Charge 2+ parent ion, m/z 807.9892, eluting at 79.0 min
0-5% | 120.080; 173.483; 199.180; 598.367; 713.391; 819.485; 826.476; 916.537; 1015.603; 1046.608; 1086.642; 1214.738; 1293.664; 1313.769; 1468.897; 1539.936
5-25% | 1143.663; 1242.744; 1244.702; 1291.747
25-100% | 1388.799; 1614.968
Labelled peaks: y15 at 1291.75, y16 at 1388.80, b16 at 1468.90, b17 at 1539.94, a2 at 199.18, precursor at 1614.97
Interpretation: LLPPAIRGPGLGVAGVAG (60%); another sequence or form (40%)
Neutral mass: 1613.964 Da

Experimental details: Material from Homo sapiens was analysed. Recorded for this sample: run type: fraction series; strain: SK-N-MC expressing HLA-A*02:01; material: cells; health: Ewing sarcoma; treatment: untreated; extract: HLA class I peptides (bb7.2 immunoprecipitation); fraction: 5. Data were acquired on peptides that had not been treated with a protease. Instrument used: Orbitrap Fusion.